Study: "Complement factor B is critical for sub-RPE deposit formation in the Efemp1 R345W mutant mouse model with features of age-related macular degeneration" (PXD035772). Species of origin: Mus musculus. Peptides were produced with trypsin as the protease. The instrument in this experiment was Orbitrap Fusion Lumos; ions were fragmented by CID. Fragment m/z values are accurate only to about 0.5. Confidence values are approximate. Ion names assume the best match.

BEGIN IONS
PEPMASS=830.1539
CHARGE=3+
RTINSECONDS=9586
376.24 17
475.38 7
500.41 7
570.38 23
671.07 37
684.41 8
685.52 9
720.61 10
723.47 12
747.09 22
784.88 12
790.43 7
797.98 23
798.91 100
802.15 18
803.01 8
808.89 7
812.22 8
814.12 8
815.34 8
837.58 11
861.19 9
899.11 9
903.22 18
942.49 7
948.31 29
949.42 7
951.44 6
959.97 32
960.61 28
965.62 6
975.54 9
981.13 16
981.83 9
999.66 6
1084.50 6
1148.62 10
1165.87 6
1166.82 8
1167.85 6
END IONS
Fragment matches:
  376.24 y1 +K(+229.16)
  570.38 y3 +PP
  684.41 y4 +N
  815.34 y5 +M
  1148.62 y8 +VYA
  999.66 b5
  500.41 b5++
  671.07 b8++ +PED
  720.61 b9++ +V
  802.15 b10++ +Y
  837.58 b11++ +A
  903.22 b12++ +M
  959.97 b13++ +N
Putative peptide: (+229.16)-TLVVK(+229.16)PEDVYAMNPPK(+229.16), firm, 99%
Calculated monoisotopic mass: 2487.4380 Da; Matched intensity: 35%; Bond coverage: 8 of 15; Measured neutral mass: 2487.440 Da; Residues whose order the peaks leave open: T1-K5, P6-D8